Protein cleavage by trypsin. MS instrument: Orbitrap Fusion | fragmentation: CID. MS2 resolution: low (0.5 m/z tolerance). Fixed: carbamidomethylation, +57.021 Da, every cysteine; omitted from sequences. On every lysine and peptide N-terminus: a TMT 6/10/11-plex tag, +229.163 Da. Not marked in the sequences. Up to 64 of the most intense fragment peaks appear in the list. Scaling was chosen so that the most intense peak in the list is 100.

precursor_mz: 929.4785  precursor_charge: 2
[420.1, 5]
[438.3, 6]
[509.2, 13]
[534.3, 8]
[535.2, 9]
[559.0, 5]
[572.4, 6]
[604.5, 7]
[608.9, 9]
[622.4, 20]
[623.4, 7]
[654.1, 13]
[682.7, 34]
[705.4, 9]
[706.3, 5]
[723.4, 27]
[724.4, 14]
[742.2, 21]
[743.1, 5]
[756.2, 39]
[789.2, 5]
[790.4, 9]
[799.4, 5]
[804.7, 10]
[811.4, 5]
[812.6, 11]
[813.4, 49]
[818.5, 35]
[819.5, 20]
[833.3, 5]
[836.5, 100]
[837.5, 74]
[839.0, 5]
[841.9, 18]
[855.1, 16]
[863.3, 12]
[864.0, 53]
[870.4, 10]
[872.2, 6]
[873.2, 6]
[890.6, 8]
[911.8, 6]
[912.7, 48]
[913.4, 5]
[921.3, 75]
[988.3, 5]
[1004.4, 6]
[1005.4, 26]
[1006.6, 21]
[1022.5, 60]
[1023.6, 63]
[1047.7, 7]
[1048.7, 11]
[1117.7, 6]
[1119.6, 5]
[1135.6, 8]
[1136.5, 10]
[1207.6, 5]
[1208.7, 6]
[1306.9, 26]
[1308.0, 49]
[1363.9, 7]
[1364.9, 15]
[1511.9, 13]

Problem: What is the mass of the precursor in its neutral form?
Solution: With 1.00728 as the proton mass, (m/z − 1.00728) × 2 = 1856.942 Da.

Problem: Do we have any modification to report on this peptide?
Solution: Modifications to report: none.

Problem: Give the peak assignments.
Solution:
y7	811.4
y9 +PN	1022.5
y10 +L	1135.6
b2 +AH	438.3
b3 +A	509.2
b4 +L	622.4
b5 +T	723.4
b6 +L	836.5
b8 +PN	1047.7
b9 +C	1207.6
b10^2 +V	654.1
b11 +G	1363.9
b11^2	682.7
b12^2 +F	756.2
b13^2 +N	813.4
y5-18	534.3
y5-17	535.2
y9-18	1004.4
y9-17	1005.4
b2-18	420.1
b5-18	705.4
b6-18	818.5
p-17^2	921.3
b4 13C	623.4
b5 13C	724.4
b6-18 13C	819.5
y9-17 13C	1006.6

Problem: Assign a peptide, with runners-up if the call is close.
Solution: AHALTLPNCVGFNTN, firm

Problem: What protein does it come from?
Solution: Alpha-galactosidase (PAPYR_53, A0ABQ8V192), residues 38 to 52.

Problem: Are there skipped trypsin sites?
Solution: No missed sites.

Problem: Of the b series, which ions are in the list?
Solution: b2, b3, b4, b5, b6, b8, b9, b10, b11, b12 and b13.